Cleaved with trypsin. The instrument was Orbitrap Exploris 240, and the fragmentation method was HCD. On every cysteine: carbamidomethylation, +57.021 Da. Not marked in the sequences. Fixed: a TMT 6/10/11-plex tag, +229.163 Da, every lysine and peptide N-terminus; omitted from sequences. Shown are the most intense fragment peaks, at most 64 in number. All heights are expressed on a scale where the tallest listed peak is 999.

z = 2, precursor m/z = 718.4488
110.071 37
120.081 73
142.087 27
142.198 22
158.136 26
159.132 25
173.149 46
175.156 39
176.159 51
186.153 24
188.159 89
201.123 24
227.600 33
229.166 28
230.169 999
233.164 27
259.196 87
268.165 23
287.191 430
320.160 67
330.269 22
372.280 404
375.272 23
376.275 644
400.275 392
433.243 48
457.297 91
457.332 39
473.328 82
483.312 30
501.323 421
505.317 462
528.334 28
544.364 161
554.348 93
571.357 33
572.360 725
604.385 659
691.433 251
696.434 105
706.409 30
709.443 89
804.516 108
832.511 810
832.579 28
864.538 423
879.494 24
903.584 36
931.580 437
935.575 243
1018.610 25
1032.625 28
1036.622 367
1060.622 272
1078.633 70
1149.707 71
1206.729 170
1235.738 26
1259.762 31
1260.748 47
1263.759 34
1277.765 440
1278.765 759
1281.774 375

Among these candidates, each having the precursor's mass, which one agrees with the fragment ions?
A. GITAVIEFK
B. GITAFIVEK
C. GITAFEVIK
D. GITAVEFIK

B - GITAFIVEK. The matched b and y ions number 10 for A, 14 for B, 10 for C and 10 for D.

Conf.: 0.99
Fragment annotation:
  120.081 imm(F)
  230.169 intact tag
  259.196 a1
  287.191 b1
  320.160 internal TAF
  372.280 a2
  376.275 y1
  400.275 b2
  433.243 internal ITAF
  473.328 a3
  483.312 b3-H2O
  501.323 b3
  505.317 y2
  544.364 a4
  554.348 b4-H2O
  572.360 b4
  604.385 y3
  709.443 precursor-H2O++
  804.516 a6
  832.511 b6
  864.538 y5
  903.584 a7
  931.580 b7
  935.575 y6
  1018.610 y7-H2O
  1032.625 a8
  1036.622 y7
  1060.622 b8
  1149.707 y8